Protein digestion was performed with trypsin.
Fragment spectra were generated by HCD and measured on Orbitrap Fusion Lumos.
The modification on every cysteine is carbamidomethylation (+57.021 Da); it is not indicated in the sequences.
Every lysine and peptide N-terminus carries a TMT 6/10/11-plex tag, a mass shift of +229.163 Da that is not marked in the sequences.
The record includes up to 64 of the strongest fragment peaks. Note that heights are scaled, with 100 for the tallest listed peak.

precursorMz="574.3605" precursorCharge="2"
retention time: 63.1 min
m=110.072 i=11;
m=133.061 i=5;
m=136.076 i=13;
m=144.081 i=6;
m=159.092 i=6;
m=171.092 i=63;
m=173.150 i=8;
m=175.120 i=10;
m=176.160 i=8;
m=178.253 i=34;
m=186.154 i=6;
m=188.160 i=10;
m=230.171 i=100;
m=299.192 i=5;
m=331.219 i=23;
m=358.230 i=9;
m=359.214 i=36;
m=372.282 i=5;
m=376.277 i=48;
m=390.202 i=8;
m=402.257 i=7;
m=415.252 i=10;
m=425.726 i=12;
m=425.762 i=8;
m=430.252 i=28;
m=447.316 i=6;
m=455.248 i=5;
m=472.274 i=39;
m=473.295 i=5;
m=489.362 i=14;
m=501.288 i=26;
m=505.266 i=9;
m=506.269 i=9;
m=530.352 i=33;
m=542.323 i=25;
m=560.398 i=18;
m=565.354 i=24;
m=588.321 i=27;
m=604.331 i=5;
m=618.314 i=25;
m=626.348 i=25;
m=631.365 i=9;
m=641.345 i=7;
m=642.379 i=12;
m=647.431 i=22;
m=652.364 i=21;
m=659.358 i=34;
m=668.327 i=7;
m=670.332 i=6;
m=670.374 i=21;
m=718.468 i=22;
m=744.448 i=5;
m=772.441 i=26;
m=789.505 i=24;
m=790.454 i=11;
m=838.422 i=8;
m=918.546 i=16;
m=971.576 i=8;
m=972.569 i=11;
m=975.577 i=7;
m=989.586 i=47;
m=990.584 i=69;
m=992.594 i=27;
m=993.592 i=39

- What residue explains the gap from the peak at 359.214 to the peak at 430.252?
  Spacing 71.038 -> alanine (A), residue mass 71.037.

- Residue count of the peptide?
  It contains 7 residues.

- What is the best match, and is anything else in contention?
  #1 EAASALK (prob. 99%)

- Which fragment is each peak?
  - y1, 376.277
- y2, 489.362
- y3, 560.398
- y4, 647.431
- y5, 718.468
- y6, 789.505
- b1, 359.214
- b2, 430.252
- b3, 501.288
- b4, 588.321
- b5, 659.358
- b6, 772.441
- b5-18, 641.345
- a1, 331.219
- a2, 402.257
- a3, 473.295
- a5, 631.365
- a6, 744.448
- parent-18^2, 565.354
- cleaved tag, 230.171

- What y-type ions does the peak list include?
  y1, y2, y3, y4, y5 and y6.

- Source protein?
  Acetyl-coenzyme A carboxylase carboxyl transferase subunit alpha (accA, B8FTK8), residues 242 to 248.